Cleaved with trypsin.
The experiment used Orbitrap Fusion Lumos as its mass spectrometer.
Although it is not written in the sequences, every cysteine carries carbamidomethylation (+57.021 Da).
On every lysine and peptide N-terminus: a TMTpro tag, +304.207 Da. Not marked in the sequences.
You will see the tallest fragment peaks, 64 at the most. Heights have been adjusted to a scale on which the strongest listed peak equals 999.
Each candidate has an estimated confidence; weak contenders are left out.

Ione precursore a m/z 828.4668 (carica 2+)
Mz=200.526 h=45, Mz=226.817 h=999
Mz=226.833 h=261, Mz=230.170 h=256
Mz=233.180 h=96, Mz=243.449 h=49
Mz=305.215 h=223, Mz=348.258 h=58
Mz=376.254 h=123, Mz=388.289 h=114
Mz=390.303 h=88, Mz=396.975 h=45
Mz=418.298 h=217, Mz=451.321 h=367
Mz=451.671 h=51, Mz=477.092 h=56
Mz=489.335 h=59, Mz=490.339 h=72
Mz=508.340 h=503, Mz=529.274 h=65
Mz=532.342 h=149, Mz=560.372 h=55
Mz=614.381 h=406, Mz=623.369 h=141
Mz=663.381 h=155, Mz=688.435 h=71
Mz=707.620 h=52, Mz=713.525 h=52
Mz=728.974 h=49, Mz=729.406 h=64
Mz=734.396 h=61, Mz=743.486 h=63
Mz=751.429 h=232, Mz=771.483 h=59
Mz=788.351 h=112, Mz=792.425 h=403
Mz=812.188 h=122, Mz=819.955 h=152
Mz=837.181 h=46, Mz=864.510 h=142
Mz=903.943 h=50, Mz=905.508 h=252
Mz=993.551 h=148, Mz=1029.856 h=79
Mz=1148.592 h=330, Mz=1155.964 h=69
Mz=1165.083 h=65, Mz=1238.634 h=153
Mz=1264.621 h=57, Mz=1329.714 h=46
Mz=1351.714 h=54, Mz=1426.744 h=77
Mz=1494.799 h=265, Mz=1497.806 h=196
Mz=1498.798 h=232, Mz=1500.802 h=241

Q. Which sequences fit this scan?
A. LNMEIQDGK
Conf.: 0.99

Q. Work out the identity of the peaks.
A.
m/z 508.340: y2
m/z 792.425: b4
m/z 451.321: y1
m/z 1148.592: b7
m/z 905.508: b5
m/z 751.429: y4
m/z 305.215: whole tag
m/z 418.298: b1
m/z 663.381: b3
m/z 1238.634: y8
m/z 819.955: precursor-17^2+
m/z 532.342: b2
m/z 993.551: y6
m/z 864.510: y5
m/z 623.369: y3
m/z 390.303: a1
m/z 734.396: y4-17

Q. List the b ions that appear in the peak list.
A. b1, b2, b3, b4, b5 and b7.